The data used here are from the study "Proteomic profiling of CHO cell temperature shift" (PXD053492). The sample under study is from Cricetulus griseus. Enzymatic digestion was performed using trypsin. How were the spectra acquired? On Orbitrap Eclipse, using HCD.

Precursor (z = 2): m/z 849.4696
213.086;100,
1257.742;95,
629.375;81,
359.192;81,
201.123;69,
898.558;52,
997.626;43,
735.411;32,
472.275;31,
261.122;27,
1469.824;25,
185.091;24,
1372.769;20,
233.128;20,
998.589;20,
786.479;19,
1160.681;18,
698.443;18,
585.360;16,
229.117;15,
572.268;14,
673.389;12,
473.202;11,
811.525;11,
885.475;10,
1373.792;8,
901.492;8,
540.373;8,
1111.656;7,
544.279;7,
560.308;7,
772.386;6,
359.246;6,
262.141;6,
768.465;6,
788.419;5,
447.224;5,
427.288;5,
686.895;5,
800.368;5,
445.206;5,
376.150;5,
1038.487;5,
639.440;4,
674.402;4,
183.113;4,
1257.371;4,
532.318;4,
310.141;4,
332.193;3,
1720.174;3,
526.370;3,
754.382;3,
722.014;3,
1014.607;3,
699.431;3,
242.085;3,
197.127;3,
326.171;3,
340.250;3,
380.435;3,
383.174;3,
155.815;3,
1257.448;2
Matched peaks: 262.14 (y_2 +DK); 359.19 (y_3 +P); 472.28 (y_4 +L); 585.36 (y_5 +L); 698.44 (y_6 +L); 811.53 (y_7 +L); 898.56 (y_8 +S); 997.63 (y_9 +V); 1160.68 (y_10 +Y); 1257.74 (y_11 +P); 629.38 (y_11++); 1372.77 (y_12 +D); 686.90 (y_12++); 1469.82 (y_13 +P); 735.41 (y_13++); 229.12 (b_2 +DL); 326.17 (b_3 +P); 201.12 (a_2); 185.09 (int(PD-CO)); 213.09 (int(PD)); 233.13 (int(PY-CO)); 261.12 (int(PY)); 310.14 (int(PDP)); 376.15 (int(DPY)); 427.29 (int(SLLL)); 447.22 (int(PYVS)); 473.20 (int(PDPY)); 560.31 (int(PYVSL)); 572.27 (int(PDPYV)); 673.39 (int(PYVSLL))
Matches: {"DLPDPYVSLLLLPDK": "very high"}
Chemical formula: C80H128N16O24; Calculated mass: 1696.9287 Da; Bond coverage: 12 of 14; Protein: Extended synaptotagmin-1 (Esyt1, A0A8C2MCB3)